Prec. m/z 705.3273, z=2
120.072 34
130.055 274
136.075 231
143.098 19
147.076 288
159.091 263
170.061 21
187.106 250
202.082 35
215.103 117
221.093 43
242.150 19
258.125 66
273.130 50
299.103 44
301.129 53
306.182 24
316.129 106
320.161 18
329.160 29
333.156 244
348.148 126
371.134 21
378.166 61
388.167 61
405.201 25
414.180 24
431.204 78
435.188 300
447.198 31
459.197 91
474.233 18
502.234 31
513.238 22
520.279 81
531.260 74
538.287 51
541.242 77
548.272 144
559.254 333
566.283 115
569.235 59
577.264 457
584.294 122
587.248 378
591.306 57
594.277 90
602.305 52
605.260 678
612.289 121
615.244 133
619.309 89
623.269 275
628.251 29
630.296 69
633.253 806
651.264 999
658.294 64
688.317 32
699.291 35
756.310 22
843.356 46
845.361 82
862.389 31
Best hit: DVYGIAWASNWQ (confidence 99%)
Chemical formula: C66H88N16O19
Theoretical neutral mass: 1408.6412 Da
Explained peaks:
136.08  imm. Y
147.08  y1
159.09  imm. W
187.11  a2
215.10  b2
242.15  internal GIA
316.13  y2-NH3
320.16  internal VYG
329.16  internal AWA
333.16  y2
378.17  b3
435.19  b4
447.20  y3
459.20  internal WASN
520.28  a5
548.27  b5
619.31  b6
845.36  y7-NH3
862.39  y7

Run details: Cleavage enzyme: trypsin.